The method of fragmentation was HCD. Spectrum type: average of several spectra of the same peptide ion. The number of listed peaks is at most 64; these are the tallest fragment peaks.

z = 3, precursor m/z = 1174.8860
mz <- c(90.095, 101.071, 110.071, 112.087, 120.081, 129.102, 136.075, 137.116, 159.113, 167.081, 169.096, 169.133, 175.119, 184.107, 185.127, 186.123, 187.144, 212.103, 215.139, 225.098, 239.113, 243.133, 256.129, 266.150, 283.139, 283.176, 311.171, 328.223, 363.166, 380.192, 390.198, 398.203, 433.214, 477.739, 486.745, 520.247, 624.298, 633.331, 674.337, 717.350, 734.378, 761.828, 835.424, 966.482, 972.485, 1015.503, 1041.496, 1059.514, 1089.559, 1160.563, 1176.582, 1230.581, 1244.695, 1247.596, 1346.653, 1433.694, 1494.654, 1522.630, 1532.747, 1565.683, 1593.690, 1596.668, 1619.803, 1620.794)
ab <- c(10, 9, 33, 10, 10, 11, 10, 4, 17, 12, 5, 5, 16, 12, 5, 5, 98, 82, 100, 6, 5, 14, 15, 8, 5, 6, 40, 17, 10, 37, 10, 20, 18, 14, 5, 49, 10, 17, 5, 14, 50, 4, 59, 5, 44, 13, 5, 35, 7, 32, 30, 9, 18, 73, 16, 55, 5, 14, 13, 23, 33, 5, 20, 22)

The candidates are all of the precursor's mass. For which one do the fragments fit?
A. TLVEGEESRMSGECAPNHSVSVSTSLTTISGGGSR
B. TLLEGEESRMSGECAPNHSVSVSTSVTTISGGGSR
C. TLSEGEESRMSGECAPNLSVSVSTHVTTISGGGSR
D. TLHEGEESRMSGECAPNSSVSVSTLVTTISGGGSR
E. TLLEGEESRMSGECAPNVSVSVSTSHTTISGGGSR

Candidate E.

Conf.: 0.99
Ions assigned: 215.14 b2, 187.14 a2, 212.10 internal PN, 1247.60 y13, 835.42 y9, 1433.69 y15, 734.38 y8, 520.25 y6, 972.49 y10, 311.17 internal PNV, 1059.51 y11, 1593.69 b15, 110.07 immonium H, 1160.56 y12, 1565.68 a15, 1620.79 y17 13C, 398.20 internal PNVS, 1619.80 y17, 433.21 y5, 633.33 y7, 328.22 b3, 175.12 y1, 1346.65 y14, 717.35 y15++, 243.13 internal LE, 477.74 y10-H2O++, 1015.50 b9, 184.11 internal PN-CO, 624.30 y13++, 112.09 immonium R-NH3, 225.10 internal SH, 486.75 y10++, 169.10 internal AP, 283.14 internal APN, 1041.50 y11-H2O, 239.11 internal HT, 761.83 b14++